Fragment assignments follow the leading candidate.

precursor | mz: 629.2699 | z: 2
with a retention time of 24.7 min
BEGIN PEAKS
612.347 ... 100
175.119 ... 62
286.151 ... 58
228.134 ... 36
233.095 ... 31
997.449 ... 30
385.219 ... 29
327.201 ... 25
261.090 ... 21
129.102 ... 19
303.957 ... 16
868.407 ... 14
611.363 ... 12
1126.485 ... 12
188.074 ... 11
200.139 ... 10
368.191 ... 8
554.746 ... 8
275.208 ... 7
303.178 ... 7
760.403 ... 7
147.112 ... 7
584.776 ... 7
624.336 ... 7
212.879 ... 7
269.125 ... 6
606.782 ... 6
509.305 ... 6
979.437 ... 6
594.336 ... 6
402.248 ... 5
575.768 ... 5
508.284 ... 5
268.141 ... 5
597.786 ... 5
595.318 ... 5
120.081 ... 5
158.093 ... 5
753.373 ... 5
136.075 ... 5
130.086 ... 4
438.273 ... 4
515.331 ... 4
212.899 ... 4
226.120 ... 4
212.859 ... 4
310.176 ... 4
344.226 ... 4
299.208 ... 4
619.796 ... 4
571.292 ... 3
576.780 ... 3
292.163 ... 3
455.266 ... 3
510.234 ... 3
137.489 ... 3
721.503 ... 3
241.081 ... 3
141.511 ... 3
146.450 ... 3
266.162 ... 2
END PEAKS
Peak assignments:
147.112  y1 +K
275.208  y2 +K
438.273  y3 +Y
509.305  y4 +A
624.336  y5 +D
753.373  y6 +E
868.407  y7 +D
997.449  y8 +E
1126.485  y9 +E
261.090  b2 +ME
129.102  y1-H2O
130.086  y1-NH3
368.191  y6-H2O++
979.437  y8-H2O
554.746  y9-H2O++
233.095  a2
136.075  Imm-Y
First choice: MEEDEDAYKK (0.99)
Calculated mass: 1256.5231 Da
Error: +1.7 ppm
Cleavages seen: 9 of 9
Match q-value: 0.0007
Taxon: Homo sapiens
Neutral mass: 1256.525 Da
Stretches of unproven order: none

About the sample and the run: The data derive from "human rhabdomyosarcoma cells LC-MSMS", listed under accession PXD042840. Derived from Homo sapiens. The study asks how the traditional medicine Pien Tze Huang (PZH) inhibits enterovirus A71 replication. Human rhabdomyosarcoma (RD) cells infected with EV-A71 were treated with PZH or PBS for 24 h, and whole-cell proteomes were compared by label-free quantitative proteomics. The sample: strain: RD cell line; EV-A71 strain H; material: cells; medium: DMEM with 2% FBS; treatment: EV-A71 infection + Pien Tze Huang; dose: 20 µg/mL Pien Tze Huang; MOI 0.01; time: 24 h. For digestion, trypsin was used. Spectra from Q Exactive HF, fragmentation method HCD.